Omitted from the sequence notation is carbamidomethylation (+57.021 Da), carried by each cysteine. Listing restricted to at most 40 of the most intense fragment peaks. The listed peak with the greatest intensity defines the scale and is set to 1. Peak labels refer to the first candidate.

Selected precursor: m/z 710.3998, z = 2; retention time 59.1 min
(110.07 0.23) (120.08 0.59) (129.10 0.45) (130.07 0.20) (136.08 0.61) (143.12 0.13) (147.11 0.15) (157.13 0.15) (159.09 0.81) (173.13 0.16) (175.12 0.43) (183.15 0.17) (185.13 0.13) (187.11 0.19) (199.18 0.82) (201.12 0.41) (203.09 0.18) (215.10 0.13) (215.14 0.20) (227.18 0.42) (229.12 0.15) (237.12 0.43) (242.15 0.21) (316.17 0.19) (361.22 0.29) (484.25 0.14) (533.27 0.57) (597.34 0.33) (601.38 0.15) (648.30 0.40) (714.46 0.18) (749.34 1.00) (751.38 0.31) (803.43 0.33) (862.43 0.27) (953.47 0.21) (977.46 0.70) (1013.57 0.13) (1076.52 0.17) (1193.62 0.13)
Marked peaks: 147.11: y1; 751.38: y6; 1193.62: y10; 227.18: b2; 129.10: y1-H2O; 1076.52: y9-H2O; 199.18: a2; 136.08: immonium Y
Likeliest peptide: IIVTELPYMVNK
Reliability: 90%
Modifications: none
Error: +0.5 ppm
Intensity explained: 24%
Bonds covered: 3 of 11
Observed mass: 1418.785 Da

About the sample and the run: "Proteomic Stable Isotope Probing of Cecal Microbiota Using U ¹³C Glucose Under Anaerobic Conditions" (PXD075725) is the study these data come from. Proteolytic enzyme: trypsin. Recorded with HCD fragmentation (instrument: Orbitrap Fusion Lumos).